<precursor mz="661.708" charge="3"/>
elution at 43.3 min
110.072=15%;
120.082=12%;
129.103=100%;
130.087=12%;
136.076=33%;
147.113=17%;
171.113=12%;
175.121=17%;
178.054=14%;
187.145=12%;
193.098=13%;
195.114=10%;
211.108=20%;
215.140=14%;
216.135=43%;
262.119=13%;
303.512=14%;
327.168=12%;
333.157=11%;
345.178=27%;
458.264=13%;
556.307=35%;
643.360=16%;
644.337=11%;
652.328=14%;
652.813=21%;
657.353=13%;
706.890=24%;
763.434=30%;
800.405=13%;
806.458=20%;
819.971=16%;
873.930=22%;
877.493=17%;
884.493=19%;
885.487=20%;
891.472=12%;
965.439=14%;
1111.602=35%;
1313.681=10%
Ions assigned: H immonium (110.072), F immonium (120.082), internal-VA (171.113), y_1 (175.121), b_2 (216.135), b_3-H2O (327.168), b_3 (345.178), b_4 (458.264), y_11++ (556.307), y_13++ (657.353), y_14++ (706.890), y_15++ (763.434), y_8 (806.458), y_16++ (819.971), y_9 (877.493), y_17++ (884.493), y_11 (1111.602)
Candidate peptides:
* SKEIIVTTPHATAAFVAAR - secure
Monoisotopic mass: 1982.0949 Da; Explained intensity: 45%

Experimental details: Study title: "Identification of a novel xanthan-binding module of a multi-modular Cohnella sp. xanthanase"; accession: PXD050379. The sample derives from Cohnella sp. A xanthan-degrading Cohnella sp. isolate from spoiled food thickener was grown on LB, glucose mineral medium or xanthan mineral medium. Culture supernatant secretomes (three biological replicates per medium) were compared by label-free proteomics to find xanthan-induced enzymes, leading to the xanthanase CspXan9 and its novel CBM66 xanthan-binding module. Recorded for this sample: strain: 56 VKM B-36720; genome: JAZDQE000000000; material: culture supernatant (secretome); extract: in-gel tryptic digest. Cleaved with trypsin. Mass spectrometer: Q Exactive HF. Fragmentation method: HCD.